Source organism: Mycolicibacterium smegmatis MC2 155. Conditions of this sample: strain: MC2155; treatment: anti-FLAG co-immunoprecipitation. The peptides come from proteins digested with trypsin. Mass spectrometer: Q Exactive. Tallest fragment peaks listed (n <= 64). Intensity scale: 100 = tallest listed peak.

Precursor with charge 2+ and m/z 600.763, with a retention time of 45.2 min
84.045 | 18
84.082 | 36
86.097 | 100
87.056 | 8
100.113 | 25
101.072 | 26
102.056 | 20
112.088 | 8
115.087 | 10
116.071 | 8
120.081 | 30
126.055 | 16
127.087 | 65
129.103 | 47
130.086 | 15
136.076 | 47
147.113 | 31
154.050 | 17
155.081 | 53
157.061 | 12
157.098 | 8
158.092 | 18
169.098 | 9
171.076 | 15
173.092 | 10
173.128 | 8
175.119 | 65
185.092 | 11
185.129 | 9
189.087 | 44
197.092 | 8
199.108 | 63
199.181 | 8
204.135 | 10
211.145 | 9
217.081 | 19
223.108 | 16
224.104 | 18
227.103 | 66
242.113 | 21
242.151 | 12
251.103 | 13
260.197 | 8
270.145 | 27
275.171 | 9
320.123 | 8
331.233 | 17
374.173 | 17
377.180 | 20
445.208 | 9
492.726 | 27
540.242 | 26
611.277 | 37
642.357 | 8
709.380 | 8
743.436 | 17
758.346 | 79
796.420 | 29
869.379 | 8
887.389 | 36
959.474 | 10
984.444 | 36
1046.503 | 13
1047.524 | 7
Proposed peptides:
1) SEPEFAYSDR (prob. 99%)
Monoisotopic mass: 1199.5095 Da | Matched intensity: 38% | Neutral mass: 1199.511 Da | Stretches of unproven order: S1-E2, S8-D9
Annotation:
758.346,y(6)
175.119,y(1)
136.076,immonium Y
189.087,a(2)
611.277,y(5)
984.444,y(8)
887.389,y(7)
120.081,immonium F
492.726,y(8)(2+)
540.242,y(4)
102.056,immonium E
377.180,y(3)
217.081,b(2)
158.092,y(1)-NH3
84.045,immonium E-H2O
374.173,internal PEF
445.208,internal PEFA
869.379,y(7)-H2O
112.088,immonium R-NH3